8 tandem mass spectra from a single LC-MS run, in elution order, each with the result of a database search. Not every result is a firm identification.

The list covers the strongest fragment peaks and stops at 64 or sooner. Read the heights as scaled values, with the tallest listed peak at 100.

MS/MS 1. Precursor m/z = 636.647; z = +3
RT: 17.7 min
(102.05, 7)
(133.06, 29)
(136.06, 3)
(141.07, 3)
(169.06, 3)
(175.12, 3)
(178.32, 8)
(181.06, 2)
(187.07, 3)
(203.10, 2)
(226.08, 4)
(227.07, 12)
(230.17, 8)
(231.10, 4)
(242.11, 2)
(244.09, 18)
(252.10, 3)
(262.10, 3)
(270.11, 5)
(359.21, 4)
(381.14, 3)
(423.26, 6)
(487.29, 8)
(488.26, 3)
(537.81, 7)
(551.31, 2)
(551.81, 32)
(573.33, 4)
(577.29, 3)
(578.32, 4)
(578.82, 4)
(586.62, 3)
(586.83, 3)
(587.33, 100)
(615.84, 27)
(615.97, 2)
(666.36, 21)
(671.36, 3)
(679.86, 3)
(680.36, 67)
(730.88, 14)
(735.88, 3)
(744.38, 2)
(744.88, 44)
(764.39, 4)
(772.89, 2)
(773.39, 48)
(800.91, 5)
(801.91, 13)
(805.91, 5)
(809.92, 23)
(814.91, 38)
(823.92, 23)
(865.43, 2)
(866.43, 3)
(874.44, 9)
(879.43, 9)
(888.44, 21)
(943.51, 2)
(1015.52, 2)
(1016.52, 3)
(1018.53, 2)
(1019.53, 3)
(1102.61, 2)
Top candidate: [TMT6plex]-EEK[TMT6plex]QEAGEEGTEN
Assignment confidence: high
Formula: C72[13C]8H128N18[15N]2O33; Matched intensity: 74%; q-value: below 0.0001; Order taken from the database: none
Matched peaks:
(102.05, 7) "immonium E"
(133.06, 29) "y1"
(136.06, 3) "n/a"
(141.07, 3) "n/a"
(169.06, 3) "internal-GE-H2O"
(175.12, 3) "n/a"
(178.32, 8) "n/a"
(181.06, 2) "n/a"
(187.07, 3) "internal-GE"
(203.10, 2) "internal-TE-CO"
(226.08, 4) "n/a"
(227.07, 12) "n/a"
(230.17, 8) "whole tag"
(231.10, 4) "internal-TE"
(242.11, 2) "n/a"
(244.09, 18) "y2-H2O"
(252.10, 3) "n/a"
(262.10, 3) "y2"
(270.11, 5) "n/a"
(359.21, 4) "b1"
(381.14, 3) "n/a"
(423.26, 6) "b3^2"
(487.29, 8) "b4^2"
(488.26, 3) "b2"
(537.81, 7) "n/a"
(551.31, 2) "n/a"
(551.81, 32) "b5^2"
(573.33, 4) "n/a"
(577.29, 3) "n/a"
(578.32, 4) "b6-H2O^2"
(578.82, 4) "b6-NH3^2"
(586.62, 3) "n/a"
(586.83, 3) "n/a"
(587.33, 100) "b6^2"
(615.84, 27) "b7^2"
(615.97, 2) "n/a"
(666.36, 21) "n/a"
(671.36, 3) "b8-H2O^2"
(679.86, 3) "n/a"
(680.36, 67) "b8^2"
(730.88, 14) "n/a"
(735.88, 3) "b9-H2O^2"
(744.38, 2) "n/a"
(744.88, 44) "b9^2"
(764.39, 4) "b10-H2O^2"
(772.89, 2) "n/a"
(773.39, 48) "b10^2"
(800.91, 5) "n/a"
(801.91, 13) "n/a"
(805.91, 5) "n/a"
(809.92, 23) "n/a"
(814.91, 38) "b11-H2O^2"
(823.92, 23) "b11^2"
(865.43, 2) "n/a"
(866.43, 3) "n/a"
(874.44, 9) "n/a"
(879.43, 9) "b12-H2O^2"
(888.44, 21) "b12^2"
(943.51, 2) "n/a"
(1015.52, 2) "n/a"
(1016.52, 3) "n/a"
(1018.53, 2) "n/a"
(1019.53, 3) "n/a"
(1102.61, 2) "b5"

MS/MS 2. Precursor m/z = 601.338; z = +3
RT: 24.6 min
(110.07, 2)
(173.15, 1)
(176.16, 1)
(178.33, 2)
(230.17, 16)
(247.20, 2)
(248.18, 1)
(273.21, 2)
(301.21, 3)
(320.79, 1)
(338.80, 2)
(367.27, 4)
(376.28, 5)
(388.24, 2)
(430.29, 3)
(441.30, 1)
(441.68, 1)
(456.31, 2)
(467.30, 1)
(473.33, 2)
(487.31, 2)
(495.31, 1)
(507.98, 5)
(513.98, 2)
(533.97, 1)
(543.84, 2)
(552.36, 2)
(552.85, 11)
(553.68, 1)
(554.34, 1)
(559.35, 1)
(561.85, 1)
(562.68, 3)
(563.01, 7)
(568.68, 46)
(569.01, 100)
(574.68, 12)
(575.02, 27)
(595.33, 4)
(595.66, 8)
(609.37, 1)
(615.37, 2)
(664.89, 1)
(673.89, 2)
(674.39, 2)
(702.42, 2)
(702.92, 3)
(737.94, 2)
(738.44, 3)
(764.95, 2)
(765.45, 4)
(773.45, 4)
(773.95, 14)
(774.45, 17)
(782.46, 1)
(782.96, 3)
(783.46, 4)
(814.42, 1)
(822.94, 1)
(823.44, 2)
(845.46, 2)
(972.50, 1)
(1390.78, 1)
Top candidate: [TMT6plex]-ASVQTEGS[Phospho]K[TMT6plex]K[TMT6plex]
Assignment confidence: high
Formula: C66[13C]12H136N16[15N]3O26P; Matched intensity: 25%; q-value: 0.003; Order taken from the database: T5-E6, G7-S8
Matched peaks:
(110.07, 2) "n/a"
(173.15, 1) "n/a"
(176.16, 1) "n/a"
(178.33, 2) "n/a"
(230.17, 16) "whole tag"
(247.20, 2) "n/a"
(248.18, 1) "n/a"
(273.21, 2) "a1"
(301.21, 3) "b1"
(320.79, 1) "n/a"
(338.80, 2) "n/a"
(367.27, 4) "y2^2"
(376.28, 5) "y1"
(388.24, 2) "b2"
(430.29, 3) "y4-H3PO4^2"
(441.30, 1) "n/a"
(441.68, 1) "n/a"
(456.31, 2) "n/a"
(467.30, 1) "n/a"
(473.33, 2) "n/a"
(487.31, 2) "b3"
(495.31, 1) "n/a"
(507.98, 5) "n/a"
(513.98, 2) "n/a"
(533.97, 1) "n/a"
(543.84, 2) "n/a"
(552.36, 2) "n/a"
(552.85, 11) "n/a"
(553.68, 1) "n/a"
(554.34, 1) "n/a"
(559.35, 1) "n/a"
(561.85, 1) "n/a"
(562.68, 3) "n/a"
(563.01, 7) "n/a"
(568.68, 46) "prec-H3PO4^3"
(569.01, 100) "n/a"
(574.68, 12) "n/a"
(575.02, 27) "n/a"
(595.33, 4) "n/a"
(595.66, 8) "n/a"
(609.37, 1) "y7-H3PO4^2"
(615.37, 2) "b4"
(664.89, 1) "b9-H3PO4^2"
(673.89, 2) "n/a"
(674.39, 2) "n/a"
(702.42, 2) "y9-H3PO4^2"
(702.92, 3) "n/a"
(737.94, 2) "n/a"
(738.44, 3) "n/a"
(764.95, 2) "n/a"
(765.45, 4) "n/a"
(773.45, 4) "n/a"
(773.95, 14) "n/a"
(774.45, 17) "n/a"
(782.46, 1) "n/a"
(782.96, 3) "n/a"
(783.46, 4) "n/a"
(814.42, 1) "n/a"
(822.94, 1) "n/a"
(823.44, 2) "n/a"
(845.46, 2) "b6"
(972.50, 1) "n/a"
(1390.78, 1) "n/a"

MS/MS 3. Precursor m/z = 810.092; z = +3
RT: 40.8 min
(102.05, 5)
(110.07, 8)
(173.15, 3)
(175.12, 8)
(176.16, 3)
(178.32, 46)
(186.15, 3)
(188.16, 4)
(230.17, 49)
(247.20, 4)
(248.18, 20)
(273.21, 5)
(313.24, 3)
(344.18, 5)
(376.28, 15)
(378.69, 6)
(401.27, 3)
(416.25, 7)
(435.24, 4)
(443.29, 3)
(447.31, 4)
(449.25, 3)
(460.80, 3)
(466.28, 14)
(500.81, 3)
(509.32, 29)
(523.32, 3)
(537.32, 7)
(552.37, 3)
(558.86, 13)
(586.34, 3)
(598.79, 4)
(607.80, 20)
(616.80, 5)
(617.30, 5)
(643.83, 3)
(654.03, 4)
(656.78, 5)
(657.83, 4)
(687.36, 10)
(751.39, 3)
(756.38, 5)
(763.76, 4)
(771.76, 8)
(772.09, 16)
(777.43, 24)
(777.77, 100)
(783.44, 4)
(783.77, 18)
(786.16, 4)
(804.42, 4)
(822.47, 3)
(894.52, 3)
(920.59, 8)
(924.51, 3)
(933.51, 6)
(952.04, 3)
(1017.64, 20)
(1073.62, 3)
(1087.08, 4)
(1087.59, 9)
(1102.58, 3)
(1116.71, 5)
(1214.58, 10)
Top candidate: [TMT6plex]-GREDS[Phospho]LTEDVPPK[TMT6plex]PPPR
Assignment confidence: high
Formula: C97[13C]8H173N26[15N]2O35P; Matched intensity: 42%; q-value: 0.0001; Order taken from the database: G1-R2, E3-D4, S5-D9, P12-K13
Matched peaks:
(102.05, 5) "immonium E"
(110.07, 8) "n/a"
(173.15, 3) "n/a"
(175.12, 8) "y1"
(176.16, 3) "n/a"
(178.32, 46) "n/a"
(186.15, 3) "n/a"
(188.16, 4) "n/a"
(230.17, 49) "whole tag"
(247.20, 4) "n/a"
(248.18, 20) "n/a"
(273.21, 5) "n/a"
(313.24, 3) "n/a"
(344.18, 5) "b4^2"
(376.28, 15) "n/a"
(378.69, 6) "b5-H3PO4^2"
(401.27, 3) "n/a"
(416.25, 7) "n/a"
(435.24, 4) "b6-H3PO4^2"
(443.29, 3) "b2"
(447.31, 4) "n/a"
(449.25, 3) "y4-NH3"
(460.80, 3) "y6^2"
(466.28, 14) "y4"
(500.81, 3) "y7-NH3^2"
(509.32, 29) "y7^2"
(523.32, 3) "n/a"
(537.32, 7) "n/a"
(552.37, 3) "internal-PPK[TMT6plex]"
(558.86, 13) "y8^2"
(586.34, 3) "n/a"
(598.79, 4) "n/a"
(607.80, 20) "b9-H3PO4^2"
(616.80, 5) "n/a"
(617.30, 5) "n/a"
(643.83, 3) "n/a"
(654.03, 4) "n/a"
(656.78, 5) "b9^2"
(657.83, 4) "n/a"
(687.36, 10) "b4"
(751.39, 3) "n/a"
(756.38, 5) "b5-H3PO4"
(763.76, 4) "n/a"
(771.76, 8) "n/a"
(772.09, 16) "n/a"
(777.43, 24) "prec-H3PO4^3"
(777.77, 100) "n/a"
(783.44, 4) "n/a"
(783.77, 18) "n/a"
(786.16, 4) "n/a"
(804.42, 4) "prec-NH3^3"
(822.47, 3) "y13-H3PO4^2"
(894.52, 3) "n/a"
(920.59, 8) "y6"
(924.51, 3) "n/a"
(933.51, 6) "n/a"
(952.04, 3) "n/a"
(1017.64, 20) "y7"
(1073.62, 3) "n/a"
(1087.08, 4) "n/a"
(1087.59, 9) "n/a"
(1102.58, 3) "n/a"
(1116.71, 5) "y8"
(1214.58, 10) "b9-H3PO4"

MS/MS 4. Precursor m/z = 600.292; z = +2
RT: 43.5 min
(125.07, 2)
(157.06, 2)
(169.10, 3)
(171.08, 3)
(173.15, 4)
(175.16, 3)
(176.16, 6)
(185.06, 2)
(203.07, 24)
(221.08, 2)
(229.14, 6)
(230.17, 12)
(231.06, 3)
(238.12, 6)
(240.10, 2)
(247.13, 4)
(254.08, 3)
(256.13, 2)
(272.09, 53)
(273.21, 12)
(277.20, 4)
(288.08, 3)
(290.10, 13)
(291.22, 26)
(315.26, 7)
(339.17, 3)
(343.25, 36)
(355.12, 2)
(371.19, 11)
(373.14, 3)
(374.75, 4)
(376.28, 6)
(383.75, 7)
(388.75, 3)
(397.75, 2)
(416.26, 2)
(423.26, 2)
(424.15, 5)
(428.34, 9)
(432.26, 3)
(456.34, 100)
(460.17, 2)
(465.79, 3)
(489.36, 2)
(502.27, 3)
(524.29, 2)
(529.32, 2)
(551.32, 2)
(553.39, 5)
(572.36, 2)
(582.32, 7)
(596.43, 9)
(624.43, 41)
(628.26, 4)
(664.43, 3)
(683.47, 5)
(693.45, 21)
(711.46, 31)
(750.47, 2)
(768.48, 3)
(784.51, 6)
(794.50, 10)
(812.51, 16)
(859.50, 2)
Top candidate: [TMT6plex]-LIPASTS[Phospho]SD
Assignment confidence: low
Also possible: [TMT6plex]-LIPASTSS[Phospho]D (low)
Matched peaks, taking the likeliest candidate:
(125.07, 2) "n/a"
(157.06, 2) "n/a"
(169.10, 3) "internal-PA"
(171.08, 3) "n/a"
(173.15, 4) "n/a"
(175.16, 3) "n/a"
(176.16, 6) "n/a"
(185.06, 2) "n/a"
(203.07, 24) "y2-H2O"
(221.08, 2) "y2"
(229.14, 6) "n/a"
(230.17, 12) "whole tag"
(231.06, 3) "n/a"
(238.12, 6) "internal-PAS-H2O"
(240.10, 2) "n/a"
(247.13, 4) "n/a"
(254.08, 3) "n/a"
(256.13, 2) "internal-PAS"
(272.09, 53) "n/a"
(273.21, 12) "n/a"
(277.20, 4) "n/a"
(288.08, 3) "n/a"
(290.10, 13) "y3-H3PO4"
(291.22, 26) "n/a"
(315.26, 7) "a1"
(339.17, 3) "n/a"
(343.25, 36) "b1"
(355.12, 2) "n/a"
(371.19, 11) "n/a"
(373.14, 3) "n/a"
(374.75, 4) "n/a"
(376.28, 6) "n/a"
(383.75, 7) "n/a"
(388.75, 3) "n/a"
(397.75, 2) "n/a"
(416.26, 2) "n/a"
(423.26, 2) "n/a"
(424.15, 5) "n/a"
(428.34, 9) "a2"
(432.26, 3) "n/a"
(456.34, 100) "b2"
(460.17, 2) "n/a"
(465.79, 3) "n/a"
(489.36, 2) "n/a"
(502.27, 3) "n/a"
(524.29, 2) "n/a"
(529.32, 2) "n/a"
(551.32, 2) "n/a"
(553.39, 5) "b3"
(572.36, 2) "n/a"
(582.32, 7) "n/a"
(596.43, 9) "a4"
(624.43, 41) "b4"
(628.26, 4) "n/a"
(664.43, 3) "n/a"
(683.47, 5) "a5"
(693.45, 21) "b5-H2O"
(711.46, 31) "b5"
(750.47, 2) "n/a"
(768.48, 3) "n/a"
(784.51, 6) "a6"
(794.50, 10) "b6-H2O"
(812.51, 16) "b6"
(859.50, 2) "n/a"

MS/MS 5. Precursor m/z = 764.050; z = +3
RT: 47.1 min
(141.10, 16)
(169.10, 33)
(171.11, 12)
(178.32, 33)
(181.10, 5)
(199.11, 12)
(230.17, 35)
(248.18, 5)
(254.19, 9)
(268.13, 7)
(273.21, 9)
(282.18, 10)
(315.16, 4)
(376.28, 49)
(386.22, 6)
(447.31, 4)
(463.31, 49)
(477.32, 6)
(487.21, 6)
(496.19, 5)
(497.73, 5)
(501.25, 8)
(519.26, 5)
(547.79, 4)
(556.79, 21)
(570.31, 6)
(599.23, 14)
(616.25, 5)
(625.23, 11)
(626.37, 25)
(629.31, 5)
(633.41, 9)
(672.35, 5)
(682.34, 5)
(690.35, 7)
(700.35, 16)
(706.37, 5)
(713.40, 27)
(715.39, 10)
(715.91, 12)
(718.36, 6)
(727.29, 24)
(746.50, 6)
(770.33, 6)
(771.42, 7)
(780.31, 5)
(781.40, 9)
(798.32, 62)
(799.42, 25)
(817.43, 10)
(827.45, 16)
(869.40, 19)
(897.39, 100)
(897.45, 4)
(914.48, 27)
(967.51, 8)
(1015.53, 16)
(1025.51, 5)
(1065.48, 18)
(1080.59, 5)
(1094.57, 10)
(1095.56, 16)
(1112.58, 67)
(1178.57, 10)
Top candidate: [TMT6plex]-SS[Phospho]DQAVPAIPTSNSYSK[TMT6plex]
Assignment confidence: medium
Also possible: [TMT6plex]-S[Phospho]SDQAVPAIPTSNSYSK[TMT6plex] (very low)
Matched peaks, taking the likeliest candidate:
(141.10, 16) "internal-PA-CO"
(169.10, 33) "internal-PA"
(171.11, 12) "internal-AV"
(178.32, 33) "n/a"
(181.10, 5) "internal-PT-H2O"
(199.11, 12) "internal-PT"
(230.17, 35) "whole tag"
(248.18, 5) "n/a"
(254.19, 9) "n/a"
(268.13, 7) "n/a"
(273.21, 9) "n/a"
(282.18, 10) "internal-PAI"
(315.16, 4) "n/a"
(376.28, 49) "y1"
(386.22, 6) "b2-H3PO4"
(447.31, 4) "n/a"
(463.31, 49) "y2"
(477.32, 6) "n/a"
(487.21, 6) "internal-PTSNS"
(496.19, 5) "n/a"
(497.73, 5) "n/a"
(501.25, 8) "b3-H3PO4"
(519.26, 5) "n/a"
(547.79, 4) "y8-H2O^2"
(556.79, 21) "y8^2"
(570.31, 6) "n/a"
(599.23, 14) "b3"
(616.25, 5) "n/a"
(625.23, 11) "n/a"
(626.37, 25) "y3"
(629.31, 5) "b4-H3PO4"
(633.41, 9) "n/a"
(672.35, 5) "n/a"
(682.34, 5) "n/a"
(690.35, 7) "n/a"
(700.35, 16) "b5-H3PO4"
(706.37, 5) "n/a"
(713.40, 27) "y4"
(715.39, 10) "n/a"
(715.91, 12) "n/a"
(718.36, 6) "n/a"
(727.29, 24) "b4"
(746.50, 6) "n/a"
(770.33, 6) "a5"
(771.42, 7) "n/a"
(780.31, 5) "b5-H2O"
(781.40, 9) "n/a"
(798.32, 62) "b5"
(799.42, 25) "b6-H3PO4"
(817.43, 10) "n/a"
(827.45, 16) "y5"
(869.40, 19) "a6"
(897.39, 100) "b6"
(897.45, 4) "y6-NH3"
(914.48, 27) "y6"
(967.51, 8) "b8-H3PO4"
(1015.53, 16) "y7"
(1025.51, 5) "n/a"
(1065.48, 18) "b8"
(1080.59, 5) "b9-H3PO4"
(1094.57, 10) "y8-H2O"
(1095.56, 16) "y8-NH3"
(1112.58, 67) "y8"
(1178.57, 10) "b9"

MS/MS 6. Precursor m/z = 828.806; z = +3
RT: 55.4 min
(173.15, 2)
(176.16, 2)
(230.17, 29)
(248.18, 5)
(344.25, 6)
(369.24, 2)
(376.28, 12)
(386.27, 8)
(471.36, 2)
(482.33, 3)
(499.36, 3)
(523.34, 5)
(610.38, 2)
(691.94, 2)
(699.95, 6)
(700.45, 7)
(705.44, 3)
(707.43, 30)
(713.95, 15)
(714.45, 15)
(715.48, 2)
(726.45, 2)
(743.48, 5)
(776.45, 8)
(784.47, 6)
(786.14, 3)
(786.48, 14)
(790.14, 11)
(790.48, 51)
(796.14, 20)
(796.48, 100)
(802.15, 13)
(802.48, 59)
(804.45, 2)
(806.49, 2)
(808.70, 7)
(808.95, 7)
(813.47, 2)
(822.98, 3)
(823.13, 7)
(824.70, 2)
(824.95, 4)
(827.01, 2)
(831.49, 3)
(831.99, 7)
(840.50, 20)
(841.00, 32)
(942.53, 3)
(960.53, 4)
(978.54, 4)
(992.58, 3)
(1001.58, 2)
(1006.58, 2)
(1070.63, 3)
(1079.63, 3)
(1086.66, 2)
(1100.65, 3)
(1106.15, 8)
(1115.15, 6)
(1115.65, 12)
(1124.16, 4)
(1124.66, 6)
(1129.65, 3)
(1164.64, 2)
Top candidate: [TMT6plex]-RLPFPQTK[TMT6plex]PSS[Phospho]PSFK[TMT6plex]
Assignment confidence: fairly high
Also possible: [TMT6plex]-RLPFPQTK[TMT6plex]PS[Phospho]SPSFK[TMT6plex] (very low)
Formula: C104[13C]12H186N24[15N]3O30P; Matched intensity: 36%; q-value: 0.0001; Order taken from the database: P3-F4, P5-K8, P9-S11
Matched peaks, taking the likeliest candidate:
(173.15, 2) "n/a"
(176.16, 2) "n/a"
(230.17, 29) "whole tag"
(248.18, 5) "n/a"
(344.25, 6) "n/a"
(369.24, 2) "n/a"
(376.28, 12) "y1"
(386.27, 8) "b1"
(471.36, 2) "a2"
(482.33, 3) "b2-NH3"
(499.36, 3) "b2"
(523.34, 5) "y2"
(610.38, 2) "y3"
(691.94, 2) "n/a"
(699.95, 6) "n/a"
(700.45, 7) "n/a"
(705.44, 3) "b8-NH3^2"
(707.43, 30) "y4"
(713.95, 15) "b8^2"
(714.45, 15) "b8^2 isotope"
(715.48, 2) "a4"
(726.45, 2) "b4-NH3"
(743.48, 5) "b4"
(776.45, 8) "y5-H3PO4"
(784.47, 6) "n/a"
(786.14, 3) "n/a"
(786.48, 14) "n/a"
(790.14, 11) "n/a"
(790.48, 51) "n/a"
(796.14, 20) "prec-H3PO4^3"
(796.48, 100) "n/a"
(802.15, 13) "n/a"
(802.48, 59) "n/a"
(804.45, 2) "n/a"
(806.49, 2) "n/a"
(808.70, 7) "n/a"
(808.95, 7) "n/a"
(813.47, 2) "n/a"
(822.98, 3) "n/a"
(823.13, 7) "prec-NH3^3"
(824.70, 2) "n/a"
(824.95, 4) "n/a"
(827.01, 2) "n/a"
(831.49, 3) "n/a"
(831.99, 7) "n/a"
(840.50, 20) "b11-H3PO4^2"
(841.00, 32) "b11-H3PO4^2 isotope"
(942.53, 3) "n/a"
(960.53, 4) "y7-H3PO4"
(978.54, 4) "n/a"
(992.58, 3) "n/a"
(1001.58, 2) "n/a"
(1006.58, 2) "n/a"
(1070.63, 3) "n/a"
(1079.63, 3) "n/a"
(1086.66, 2) "n/a"
(1100.65, 3) "n/a"
(1106.15, 8) "n/a"
(1115.15, 6) "n/a"
(1115.65, 12) "n/a"
(1124.16, 4) "n/a"
(1124.66, 6) "n/a"
(1129.65, 3) "n/a"
(1164.64, 2) "n/a"

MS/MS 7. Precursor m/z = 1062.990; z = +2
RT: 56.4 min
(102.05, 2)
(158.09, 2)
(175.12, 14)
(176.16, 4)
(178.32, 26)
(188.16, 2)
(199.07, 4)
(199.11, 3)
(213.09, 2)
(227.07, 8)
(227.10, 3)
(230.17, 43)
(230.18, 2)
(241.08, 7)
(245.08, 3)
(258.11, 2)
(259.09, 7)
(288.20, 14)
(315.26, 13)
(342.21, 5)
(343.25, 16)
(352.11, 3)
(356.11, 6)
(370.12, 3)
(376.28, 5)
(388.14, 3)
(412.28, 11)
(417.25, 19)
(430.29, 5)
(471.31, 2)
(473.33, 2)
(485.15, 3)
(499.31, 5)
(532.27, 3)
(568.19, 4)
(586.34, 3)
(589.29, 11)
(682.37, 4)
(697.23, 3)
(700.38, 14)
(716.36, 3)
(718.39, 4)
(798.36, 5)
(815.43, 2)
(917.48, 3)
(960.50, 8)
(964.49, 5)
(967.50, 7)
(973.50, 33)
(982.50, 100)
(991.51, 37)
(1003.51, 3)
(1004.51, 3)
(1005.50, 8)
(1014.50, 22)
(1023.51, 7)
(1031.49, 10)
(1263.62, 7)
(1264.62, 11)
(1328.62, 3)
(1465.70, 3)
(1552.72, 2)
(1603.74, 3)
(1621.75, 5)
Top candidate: [TMT6plex]-ISS[Phospho]SNPYSTVTM[Oxidation]DELR
Assignment confidence: low
Also possible: [TMT6plex]-ISSS[Phospho]NPYSTVTM[Oxidation]DELR (very low)
Matched peaks, taking the likeliest candidate:
(102.05, 2) "immonium E"
(158.09, 2) "y1-NH3"
(175.12, 14) "y1"
(176.16, 4) "n/a"
(178.32, 26) "n/a"
(188.16, 2) "n/a"
(199.07, 4) "n/a"
(199.11, 3) "n/a"
(213.09, 2) "n/a"
(227.07, 8) "n/a"
(227.10, 3) "n/a"
(230.17, 43) "whole tag"
(230.18, 2) "n/a"
(241.08, 7) "n/a"
(245.08, 3) "n/a"
(258.11, 2) "n/a"
(259.09, 7) "n/a"
(288.20, 14) "y2"
(315.26, 13) "a1"
(342.21, 5) "n/a"
(343.25, 16) "b1"
(352.11, 3) "n/a"
(356.11, 6) "n/a"
(370.12, 3) "n/a"
(376.28, 5) "n/a"
(388.14, 3) "n/a"
(412.28, 11) "b2-H2O"
(417.25, 19) "y3"
(430.29, 5) "b2"
(471.31, 2) "n/a"
(473.33, 2) "n/a"
(485.15, 3) "n/a"
(499.31, 5) "b3-H3PO4"
(532.27, 3) "y4"
(568.19, 4) "n/a"
(586.34, 3) "b4-H3PO4"
(589.29, 11) "n/a"
(682.37, 4) "n/a"
(697.23, 3) "n/a"
(700.38, 14) "b5-H3PO4"
(716.36, 3) "y6-CH4SO"
(718.39, 4) "n/a"
(798.36, 5) "b5"
(815.43, 2) "y7-CH4SO"
(917.48, 3) "n/a"
(960.50, 8) "b7-H3PO4"
(964.49, 5) "n/a"
(967.50, 7) "n/a"
(973.50, 33) "n/a"
(982.50, 100) "n/a"
(991.51, 37) "n/a"
(1003.51, 3) "y9-CH4SO"
(1004.51, 3) "y9-CH4SO isotope"
(1005.50, 8) "n/a"
(1014.50, 22) "n/a"
(1023.51, 7) "n/a"
(1031.49, 10) "n/a"
(1263.62, 7) "y11-CH4SO"
(1264.62, 11) "y11-CH4SO isotope"
(1328.62, 3) "n/a"
(1465.70, 3) "n/a"
(1552.72, 2) "n/a"
(1603.74, 3) "n/a"
(1621.75, 5) "n/a"

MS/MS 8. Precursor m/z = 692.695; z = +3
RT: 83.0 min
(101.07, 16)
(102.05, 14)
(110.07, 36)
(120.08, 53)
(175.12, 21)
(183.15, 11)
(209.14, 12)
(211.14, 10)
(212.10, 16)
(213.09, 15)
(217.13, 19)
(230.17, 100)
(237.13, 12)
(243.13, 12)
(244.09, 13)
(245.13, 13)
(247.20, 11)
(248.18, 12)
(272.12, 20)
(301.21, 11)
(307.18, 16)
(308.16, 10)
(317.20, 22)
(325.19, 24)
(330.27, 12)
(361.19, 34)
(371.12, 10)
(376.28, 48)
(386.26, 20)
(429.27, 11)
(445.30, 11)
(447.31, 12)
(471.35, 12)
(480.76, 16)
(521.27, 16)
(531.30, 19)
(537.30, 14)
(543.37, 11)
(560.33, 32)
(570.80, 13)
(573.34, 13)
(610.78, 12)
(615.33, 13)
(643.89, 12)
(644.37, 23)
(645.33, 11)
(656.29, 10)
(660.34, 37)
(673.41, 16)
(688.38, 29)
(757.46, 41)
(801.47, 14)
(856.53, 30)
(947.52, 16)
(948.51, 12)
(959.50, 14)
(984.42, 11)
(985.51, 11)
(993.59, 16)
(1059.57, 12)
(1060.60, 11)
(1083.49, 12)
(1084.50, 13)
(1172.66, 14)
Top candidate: [TMT6plex]-SS[Phospho]TAQEAVHVIAGLLDR
Assignment confidence: low
Also possible: [TMT6plex]-SST[Phospho]AQEAVHVIAGLLDR (very low)
Matched peaks, taking the likeliest candidate:
(101.07, 16) "immonium Q"
(102.05, 14) "immonium E"
(110.07, 36) "immonium H"
(120.08, 53) "n/a"
(175.12, 21) "y1"
(183.15, 11) "n/a"
(209.14, 12) "n/a"
(211.14, 10) "n/a"
(212.10, 16) "n/a"
(213.09, 15) "n/a"
(217.13, 19) "n/a"
(230.17, 100) "whole tag"
(237.13, 12) "n/a"
(243.13, 12) "n/a"
(244.09, 13) "n/a"
(245.13, 13) "n/a"
(247.20, 11) "n/a"
(248.18, 12) "n/a"
(272.12, 20) "n/a"
(301.21, 11) "n/a"
(307.18, 16) "n/a"
(308.16, 10) "n/a"
(317.20, 22) "b1"
(325.19, 24) "n/a"
(330.27, 12) "n/a"
(361.19, 34) "n/a"
(371.12, 10) "n/a"
(376.28, 48) "n/a"
(386.26, 20) "n/a"
(429.27, 11) "n/a"
(445.30, 11) "n/a"
(447.31, 12) "n/a"
(471.35, 12) "n/a"
(480.76, 16) "n/a"
(521.27, 16) "n/a"
(531.30, 19) "n/a"
(537.30, 14) "n/a"
(543.37, 11) "n/a"
(560.33, 32) "n/a"
(570.80, 13) "n/a"
(573.34, 13) "y5"
(610.78, 12) "b9^2"
(615.33, 13) "n/a"
(643.89, 12) "n/a"
(644.37, 23) "y6"
(645.33, 11) "n/a"
(656.29, 10) "b4"
(660.34, 37) "n/a"
(673.41, 16) "n/a"
(688.38, 29) "n/a"
(757.46, 41) "y7"
(801.47, 14) "n/a"
(856.53, 30) "y8"
(947.52, 16) "n/a"
(948.51, 12) "n/a"
(959.50, 14) "n/a"
(984.42, 11) "b7"
(985.51, 11) "b8-H3PO4"
(993.59, 16) "y9"
(1059.57, 12) "n/a"
(1060.60, 11) "n/a"
(1083.49, 12) "b8"
(1084.50, 13) "b8 isotope"
(1172.66, 14) "n/a"

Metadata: Source species: Mus musculus. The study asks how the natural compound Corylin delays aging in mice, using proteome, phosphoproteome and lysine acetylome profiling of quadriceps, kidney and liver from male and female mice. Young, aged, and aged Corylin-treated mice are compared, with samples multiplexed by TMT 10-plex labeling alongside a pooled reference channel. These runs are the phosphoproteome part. Proteolysis: trypsin. What were the spectra measured on? Orbitrap Fusion Lumos.